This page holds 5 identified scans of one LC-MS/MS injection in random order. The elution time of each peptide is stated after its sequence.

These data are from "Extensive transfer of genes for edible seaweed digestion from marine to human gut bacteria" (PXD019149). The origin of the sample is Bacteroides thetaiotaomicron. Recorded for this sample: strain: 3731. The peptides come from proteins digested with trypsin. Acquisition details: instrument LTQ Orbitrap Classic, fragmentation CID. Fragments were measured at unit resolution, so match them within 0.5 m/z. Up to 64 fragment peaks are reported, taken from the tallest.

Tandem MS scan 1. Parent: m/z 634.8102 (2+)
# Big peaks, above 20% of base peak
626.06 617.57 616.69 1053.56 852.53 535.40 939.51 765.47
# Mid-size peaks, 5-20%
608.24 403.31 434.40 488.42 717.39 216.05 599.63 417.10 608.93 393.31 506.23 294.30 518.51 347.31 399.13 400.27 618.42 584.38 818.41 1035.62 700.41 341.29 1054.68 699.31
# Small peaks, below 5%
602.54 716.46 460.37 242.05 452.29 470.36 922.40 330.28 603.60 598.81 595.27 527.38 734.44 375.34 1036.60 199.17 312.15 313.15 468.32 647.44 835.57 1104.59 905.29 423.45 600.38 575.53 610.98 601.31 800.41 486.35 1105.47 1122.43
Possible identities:
1. TNNSSMVTSSLK 0.99
Fragment matches:
b(2)-NH3 199.17
b(2) 216.05
b(3)-H2O 312.15
y(3) 347.31
b(4)-H2O 399.13
b(4) 417.10
y(4) 434.40
y(9)^2 470.36
b(5)-H2O 486.35
y(10)^2 527.38
y(5) 535.40
y(11)^2 584.38
parent-H2O^2 626.06
b(7)-NH3 717.39
b(7) 734.44
y(7) 765.47
b(8)-NH3 818.41
y(8) 852.53
b(9) 922.40
y(9) 939.51
y(10)-H2O 1035.62
y(10) 1053.56
y(10) isotope 1054.68
b(11)-H2O 1104.59
b(11) 1122.43
Elution time: 29.7 minutes

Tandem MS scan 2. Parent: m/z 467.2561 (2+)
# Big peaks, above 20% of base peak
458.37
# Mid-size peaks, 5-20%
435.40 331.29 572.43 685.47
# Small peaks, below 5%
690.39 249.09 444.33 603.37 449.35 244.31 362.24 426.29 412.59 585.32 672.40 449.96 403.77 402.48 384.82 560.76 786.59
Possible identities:
1. M[+15.9949]TIQLSPK 0.99
Fragment matches:
y(2) 244.31
b(2) 249.09
y(3) 331.29
b(3) 362.24
y(4)-H2O 426.29
y(4) 444.33
parent-H2O^2 458.37
y(5) 572.43
b(5)-H2O 585.32
b(5) 603.37
b(6)-H2O 672.40
y(6) 685.47
b(6) 690.39
Elution time: 30.0 minutes

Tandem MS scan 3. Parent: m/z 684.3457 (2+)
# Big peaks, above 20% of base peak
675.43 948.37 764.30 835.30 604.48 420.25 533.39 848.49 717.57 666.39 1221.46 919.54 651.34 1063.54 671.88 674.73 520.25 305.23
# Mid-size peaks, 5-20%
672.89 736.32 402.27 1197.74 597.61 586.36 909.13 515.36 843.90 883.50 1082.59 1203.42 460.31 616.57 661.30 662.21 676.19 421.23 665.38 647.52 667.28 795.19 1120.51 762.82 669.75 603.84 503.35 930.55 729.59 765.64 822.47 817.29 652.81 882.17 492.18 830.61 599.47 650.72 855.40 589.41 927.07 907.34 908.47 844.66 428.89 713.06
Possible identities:
1. GIDYAMLALDGTK 0.99
Fragment matches:
y(3) 305.23
y(4)-H2O 402.27
y(4) 420.25
y(9)^2 460.31
a(5) 492.18
y(5)-H2O 515.36
b(5) 520.25
y(5) 533.39
y(6)-H2O 586.36
y(11)^2 599.47
y(6) 604.48
b(6) 651.34
parent-H2O^2 675.43
y(7) 717.57
b(7) 764.30
b(8)-H2O 817.29
y(8)-H2O 830.61
b(8) 835.30
y(8) 848.49
y(9) 919.54
b(9)-H2O 930.55
b(9) 948.37
b(10) 1063.54
y(10) 1082.59
b(11) 1120.51
y(11) 1197.74
b(12) 1221.46
Elution time: 65.8 minutes

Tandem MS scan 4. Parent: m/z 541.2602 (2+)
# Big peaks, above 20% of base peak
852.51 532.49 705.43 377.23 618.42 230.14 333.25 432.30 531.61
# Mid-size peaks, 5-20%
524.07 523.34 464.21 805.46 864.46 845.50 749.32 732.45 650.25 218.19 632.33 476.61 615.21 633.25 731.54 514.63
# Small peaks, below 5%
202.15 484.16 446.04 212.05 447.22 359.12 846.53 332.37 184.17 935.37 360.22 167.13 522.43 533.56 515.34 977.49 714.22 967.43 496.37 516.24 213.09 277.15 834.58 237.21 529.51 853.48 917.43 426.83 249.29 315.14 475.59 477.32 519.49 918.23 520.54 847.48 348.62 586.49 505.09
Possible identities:
1. NDFSSVVDAK 0.99
Fragment matches:
a(2) 202.15
b(2)-H2O 212.05
y(2) 218.19
b(2) 230.14
y(3) 333.25
b(3)-H2O 359.12
b(3) 377.23
y(8)^2 426.83
y(4) 432.30
b(4) 464.21
a(5) 523.34
parent-H2O^2 532.49
y(6) 618.42
b(6)-H2O 632.33
b(6) 650.25
y(7) 705.43
b(7)-NH3 732.45
b(7) 749.32
y(8)-H2O 834.58
y(8) 852.51
y(8) isotope 853.48
b(8) 864.46
b(9)-H2O 917.43
b(9) 935.37
Elution time: 41.2 minutes

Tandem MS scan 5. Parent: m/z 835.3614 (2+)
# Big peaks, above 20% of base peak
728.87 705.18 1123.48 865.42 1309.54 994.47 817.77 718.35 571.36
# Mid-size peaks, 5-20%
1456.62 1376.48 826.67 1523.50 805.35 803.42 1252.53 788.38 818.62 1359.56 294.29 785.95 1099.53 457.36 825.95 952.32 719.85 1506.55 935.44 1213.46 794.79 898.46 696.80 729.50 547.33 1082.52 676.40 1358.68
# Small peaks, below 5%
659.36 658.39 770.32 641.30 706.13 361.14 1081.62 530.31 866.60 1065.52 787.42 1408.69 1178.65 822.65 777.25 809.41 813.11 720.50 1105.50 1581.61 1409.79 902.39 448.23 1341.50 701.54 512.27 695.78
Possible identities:
1. VNFGEEEFM[+15.9949]NYFK 0.99
Fragment matches:
y(2) 294.29
b(3) 361.14
y(3) 457.36
b(5)-NH3 530.31
b(5) 547.33
y(4) 571.36
b(6)-H2O 658.39
b(6)-NH3 659.36
b(6) 676.40
y(5) 718.35
y(11)-H2O^2 719.85
y(11)^2 728.87
y(12)^2 785.95
b(7)-H2O 787.42
b(7)-NH3 788.38
b(7) 805.35
parent-H2O^2 826.67
y(6) 865.42
y(6) isotope 866.60
b(8)-NH3 935.44
b(8) 952.32
y(7) 994.47
b(9)-NH3 1082.52
b(9) 1099.53
y(8)-H2O 1105.50
y(8) 1123.48
b(10) 1213.46
y(9) 1252.53
y(10) 1309.54
b(11)-H2O 1358.68
b(11)-NH3 1359.56
b(11) 1376.48
y(11) 1456.62
b(12)-NH3 1506.55
b(12) 1523.50
Elution time: 70.4 minutes